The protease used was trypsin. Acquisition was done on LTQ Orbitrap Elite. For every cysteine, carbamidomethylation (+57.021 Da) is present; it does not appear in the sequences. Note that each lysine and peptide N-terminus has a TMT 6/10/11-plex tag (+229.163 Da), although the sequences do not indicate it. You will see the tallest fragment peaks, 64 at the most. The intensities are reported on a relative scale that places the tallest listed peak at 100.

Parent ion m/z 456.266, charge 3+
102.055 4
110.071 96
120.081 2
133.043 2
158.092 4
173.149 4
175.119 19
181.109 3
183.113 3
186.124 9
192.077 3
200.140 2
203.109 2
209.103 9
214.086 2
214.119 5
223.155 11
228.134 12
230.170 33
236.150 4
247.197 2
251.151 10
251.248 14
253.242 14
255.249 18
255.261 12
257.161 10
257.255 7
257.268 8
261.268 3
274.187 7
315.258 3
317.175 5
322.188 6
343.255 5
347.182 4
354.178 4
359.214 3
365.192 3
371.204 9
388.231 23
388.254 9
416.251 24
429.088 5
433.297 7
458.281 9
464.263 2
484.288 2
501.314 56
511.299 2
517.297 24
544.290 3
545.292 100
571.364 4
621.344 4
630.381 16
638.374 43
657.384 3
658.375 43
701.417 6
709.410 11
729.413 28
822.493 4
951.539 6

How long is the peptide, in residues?
9 residues.

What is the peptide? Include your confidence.
#1 WELAHLNVR | 0.99

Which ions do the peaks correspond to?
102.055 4 imm E
110.071 96 imm H
120.081 2 ?
133.043 2 ?
158.092 4 y1-NH3
173.149 4 ?
175.119 19 y1
181.109 3 int. AH-CO
183.113 3 ?
186.124 9 int. NV-CO
192.077 3 ?
200.140 2 int. LN-CO
203.109 2 ?
209.103 9 int. AH
214.086 2 ?
214.119 5 int. NV
223.155 11 int. HL-CO
228.134 12 int. LN
230.170 33 tag ion
236.150 4 ?
247.197 2 ?
251.151 10 int. HL
251.248 14 ?
253.242 14 ?
255.249 18 ?
255.261 12 ?
257.161 10 y2-NH3
257.255 7 ?
257.268 8 ?
261.268 3 ?
274.187 7 y2
315.258 3 ?
317.175 5 ?
322.188 6 int. LAH
343.255 5 ?
347.182 4 ?
354.178 4 ?
359.214 3 ?
365.192 3 int. HLN
371.204 9 y3-NH3
388.231 23 y3
388.254 9 a1
416.251 24 b1
429.088 5 ?
433.297 7 ?
458.281 9 ?
464.263 2 int. HLNV
484.288 2 y4-NH3
501.314 56 y4
511.299 2 ?
517.297 24 a2
544.290 3 ?
545.292 100 b2
571.364 4 ?
621.344 4 y5-NH3
630.381 16 a3
638.374 43 y5
657.384 3 ?
658.375 43 b3
701.417 6 a4
709.410 11 y6
729.413 28 b4
822.493 4 y7
951.539 6 y8

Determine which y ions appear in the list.
y1, y2, y3, y4, y5, y6, y7 and y8.

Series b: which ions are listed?
b1, b2, b3 and b4.

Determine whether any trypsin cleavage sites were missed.
Missed sites: 0.